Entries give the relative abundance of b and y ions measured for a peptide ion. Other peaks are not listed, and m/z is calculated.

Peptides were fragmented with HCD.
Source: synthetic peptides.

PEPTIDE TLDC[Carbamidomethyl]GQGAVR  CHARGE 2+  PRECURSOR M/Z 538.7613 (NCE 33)
    175.119, 7 "y_1"
    215.139, 21 "b_2"
    265.656, 1 "y_5²⁺"
    274.187, 3 "y_2"
    330.166, 8 "b_3"
    345.224, 2 "y_3"
    374.182, 5 "y_7²⁺"
    402.246, 14 "y_4"
    431.695, 2 "y_8²⁺"
    488.237, 2 "y_9²⁺"
    490.197, 1 "b_4"
    530.305, 5 "y_5"
    547.218, 1 "b_5"
    587.326, 30 "y_6"
    747.357, 35 "y_7"
    862.384, 100 "y_8"
    975.468, 2 "y_9"

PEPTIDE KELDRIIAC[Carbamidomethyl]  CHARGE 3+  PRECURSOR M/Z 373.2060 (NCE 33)
    179.048, 100 "y_1"
    250.086, 14 "y_2"
    258.145, 3 "b_2"
    321.682, 42 "b_5²⁺"
    371.229, 2 "b_3"
    378.224, 28 "b_6²⁺"
    430.737, 1 "y_7²⁺"
    434.766, 21 "b_7²⁺"
    470.285, 8 "b_8²⁺"
    486.256, 3 "b_4"
    642.357, 9 "b_5"
    755.441, 7 "b_6"
    868.525, 2 "b_7"

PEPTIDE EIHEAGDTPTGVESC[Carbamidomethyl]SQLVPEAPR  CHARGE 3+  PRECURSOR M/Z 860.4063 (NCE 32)
    175.119, 3 "y_1"
    243.134, 1 "b_2"
    272.172, 9 "y_2"
    285.156, 7 "y_5²⁺"
    334.690, 1 "y_6²⁺"
    343.209, 14 "y_3"
    380.193, 5 "b_3"
    427.188, 1 "b_8²⁺"
    472.251, 3 "y_4"
    475.714, 1 "b_9²⁺"
    509.235, 5 "b_4"
    526.238, 1 "b_10²⁺"
    554.749, 2 "b_11²⁺"
    569.304, 100 "y_5"
    580.273, 5 "b_5"
    604.283, 2 "b_12²⁺"
    637.294, 2 "b_6"
    668.373, 20 "y_6"
    668.804, 3 "b_13²⁺"
    712.320, 1 "b_14²⁺"
    752.321, 6 "b_7"
    781.457, 13 "y_7"
    792.336, 1 "b_15²⁺"
    835.852, 1 "b_16²⁺"
    853.369, 12 "b_8"
    899.881, 1 "b_17²⁺"
    909.515, 4 "y_8"
    950.421, 1 "b_9"
    956.423, 1 "b_18²⁺"
    996.547, 8 "y_9"
    1051.469, 2 "b_10"
    1108.491, 5 "b_11"
    1156.578, 4 "y_10"
    1207.559, 6 "b_12"
    1243.610, 6 "y_11"
    1336.602, 3 "b_13"
    1372.653, 3 "y_12"
    1423.634, 1 "b_14"
    1670.696, 1 "b_16"

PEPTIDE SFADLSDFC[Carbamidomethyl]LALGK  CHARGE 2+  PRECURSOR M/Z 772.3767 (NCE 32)
    147.113, 10 "y_1"
    204.134, 43 "y_2"
    235.108, 100 "b_2"
    306.145, 24 "b_3"
    317.218, 26 "y_3"
    388.255, 28 "y_4"
    421.172, 38 "b_4"
    501.340, 10 "y_5"
    534.256, 8 "b_5"
    562.294, 2 "y_10²⁺"
    621.288, 2 "b_6"
    661.370, 14 "y_6"
    736.315, 2 "b_7"
    808.439, 15 "y_7"
    923.466, 17 "y_8"
    1010.498, 50 "y_9"
    1123.582, 12 "y_10"
    1238.609, 16 "y_11"
    1309.646, 15 "y_12"

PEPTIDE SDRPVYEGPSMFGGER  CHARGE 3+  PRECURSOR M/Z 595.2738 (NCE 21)
    175.119, 2 "y_1"
    203.066, 1 "b_2"
    283.140, 9 "y_5²⁺"
    304.162, 1 "y_2"
    348.660, 7 "y_6²⁺"
    359.167, 4 "b_3"
    359.680, 6 "b_6²⁺"
    361.183, 7 "y_3"
    392.176, 1 "y_7²⁺"
    418.204, 58 "y_4"
    424.201, 23 "b_7²⁺"
    440.703, 100 "y_8²⁺"
    452.712, 34 "b_8²⁺"
    469.213, 57 "y_9²⁺"
    501.238, 11 "b_9²⁺"
    533.735, 8 "y_10²⁺"
    544.754, 28 "b_10²⁺"
    555.289, 21 "b_5"
    565.273, 86 "y_5"
    610.274, 28 "b_11²⁺"
    615.266, 6 "y_11²⁺"
    683.808, 20 "b_12²⁺"
    696.313, 27 "y_6"
    712.319, 5 "b_13²⁺"
    713.327, 3 "y_13²⁺"
    718.352, 20 "b_6"
    783.345, 24 "y_7"
    791.378, 2 "y_14²⁺"
    805.351, 1 "b_15²⁺"
    847.394, 42 "b_7"
    880.398, 30 "y_8"
    904.416, 52 "b_8"
    937.420, 23 "y_9"
    1066.462, 4 "y_10"
    1088.501, 9 "b_10"
    1219.541, 7 "b_11"

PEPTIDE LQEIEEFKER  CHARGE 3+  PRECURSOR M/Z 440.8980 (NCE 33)
    175.119, 52 "y_1"
    216.632, 2 "y_3²⁺"
    242.150, 24 "b_2"
    290.166, 19 "y_4²⁺"
    304.162, 35 "y_2"
    354.687, 7 "y_5²⁺"
    371.193, 9 "b_3"
    419.209, 29 "y_6²⁺"
    432.257, 46 "y_3"
    475.751, 28 "y_7²⁺"
    484.277, 1 "b_4"
    540.272, 17 "y_8²⁺"
    579.325, 81 "y_4"
    604.301, 5 "y_9²⁺"
    708.367, 73 "y_5"
    837.410, 100 "y_6"
    950.494, 29 "y_7"
    1079.537, 4 "y_8"

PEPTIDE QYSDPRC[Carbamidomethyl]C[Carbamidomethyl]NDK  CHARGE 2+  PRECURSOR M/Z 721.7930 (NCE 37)
    147.113, 14 "y_1"
    262.140, 14 "y_2"
    292.129, 6 "b_2"
    475.203, 72 "y_7²⁺"
    536.213, 6 "y_4"
    696.244, 5 "y_5"
    949.398, 100 "y_7"
    1151.457, 5 "y_9"

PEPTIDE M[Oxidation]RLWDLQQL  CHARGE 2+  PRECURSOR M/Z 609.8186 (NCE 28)
    132.102, 10 "y_1"
    260.160, 27 "y_2"
    359.671, 9 "b_5²⁺"
    416.213, 14 "b_6²⁺"
    417.228, 7 "b_3"
    480.242, 17 "b_7²⁺"
    544.271, 13 "b_8²⁺"
    603.307, 22 "b_4"
    718.334, 76 "b_5"
    831.418, 74 "b_6"
    959.477, 100 "b_7"
    1087.535, 13 "b_8"